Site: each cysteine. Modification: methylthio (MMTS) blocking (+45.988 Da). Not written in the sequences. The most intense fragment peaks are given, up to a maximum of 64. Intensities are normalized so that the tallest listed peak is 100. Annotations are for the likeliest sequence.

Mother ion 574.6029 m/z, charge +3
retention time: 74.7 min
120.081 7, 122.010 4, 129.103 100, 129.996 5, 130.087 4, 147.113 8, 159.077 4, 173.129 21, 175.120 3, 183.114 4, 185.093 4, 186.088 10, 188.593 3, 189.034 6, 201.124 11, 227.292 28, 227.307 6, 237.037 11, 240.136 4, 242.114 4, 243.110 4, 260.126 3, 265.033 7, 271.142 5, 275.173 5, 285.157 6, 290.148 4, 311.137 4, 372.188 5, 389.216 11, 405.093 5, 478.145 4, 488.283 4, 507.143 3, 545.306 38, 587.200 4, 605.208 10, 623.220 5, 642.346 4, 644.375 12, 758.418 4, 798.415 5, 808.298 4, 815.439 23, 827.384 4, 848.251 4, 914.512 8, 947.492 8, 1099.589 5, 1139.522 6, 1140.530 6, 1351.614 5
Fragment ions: 147.11 -> y1 +K, 275.17 -> y2 +Q, 389.22 -> y3 +N, 488.28 -> y4 +V, 545.31 -> y5 +G, 644.38 -> y6 +V, 758.42 -> y7 +N, 815.44 -> y8 +G, 914.51 -> y9 +V, 1099.59 -> y11 +GQ, 265.03 -> b2 +N[+0.9840]C, 623.22 -> b6, 808.30 -> b8 +GQ, 129.10 -> y1-H2O, 130.09 -> y1-NH3, 372.19 -> y3-NH3, 798.42 -> y8-NH3, 405.09 -> b4-H2O, 605.21 -> b6-H2O, 237.04 -> a2, 242.11 -> int. SAT-H2O, 260.13 -> int. SAT, 271.14 -> int. VGN, 285.16 -> int. VGQ
Leading candidate: N[+0.9840]CSATVGQVGNVGVNQK - secure
Theoretical neutral mass: 1720.7873 Da; Bond coverage: 11 of 16

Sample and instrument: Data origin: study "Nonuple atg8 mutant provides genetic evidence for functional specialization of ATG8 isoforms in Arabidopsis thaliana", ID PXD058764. Taxon: Arabidopsis thaliana. Sample conditions: strain: Col-0; material: seedlings, 7-day-old; extract: streptavidin pull-down of biotinylated proteins, on-bead trypsin digest. Proteins were proteolysed with trypsin. For these measurements the instrument was Orbitrap Exploris 480 and fragmentation was done by HCD.